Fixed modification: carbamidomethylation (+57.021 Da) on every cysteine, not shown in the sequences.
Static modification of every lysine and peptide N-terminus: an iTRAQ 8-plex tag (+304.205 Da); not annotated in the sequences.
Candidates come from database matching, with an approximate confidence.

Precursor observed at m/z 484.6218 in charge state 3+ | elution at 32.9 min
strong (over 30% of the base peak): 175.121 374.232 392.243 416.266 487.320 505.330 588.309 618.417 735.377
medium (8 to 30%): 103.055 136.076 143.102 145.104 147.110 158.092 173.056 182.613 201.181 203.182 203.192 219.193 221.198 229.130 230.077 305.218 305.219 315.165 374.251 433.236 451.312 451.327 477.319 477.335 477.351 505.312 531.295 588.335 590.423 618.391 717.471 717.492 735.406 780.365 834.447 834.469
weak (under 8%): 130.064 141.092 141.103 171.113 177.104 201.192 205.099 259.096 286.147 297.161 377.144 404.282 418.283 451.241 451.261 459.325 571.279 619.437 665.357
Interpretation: SLIVFGDGLAR 99%
Chemical formula: C59[13C]7H110N17[15N]O18
Calculated monoisotopic mass: 1450.8451 Da
Precursor mass error: -1.0 ppm
Matched intensity: 59%
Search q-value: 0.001
Neutral mass: 1450.844 Da
Fragment annotation:
505.33,b2
392.24,b1
416.27,y4
618.42,b3
588.31,y6
735.38,y7
487.32,b2-18
175.12,y1
477.34,a2
229.13,y2-17
590.42,a3
158.09,y1-17
834.45,y8
531.30,y5
230.08,internal-GDG
173.06,internal-GD
717.47,b4
205.10,internal-FG
286.15,y6-17^2+
377.14,internal-FGDG
571.28,y6-17
177.10,internal-FG-28
171.11,internal-GL

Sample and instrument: Source organism: Arachis hypogaea. Sample details: run type: fraction series; material: shell; extract: high-pH reversed-phase peptide fraction; itraq channels: mixed treatment conditions. Cleavage enzyme: trypsin. Data acquired on TripleTOF 5600.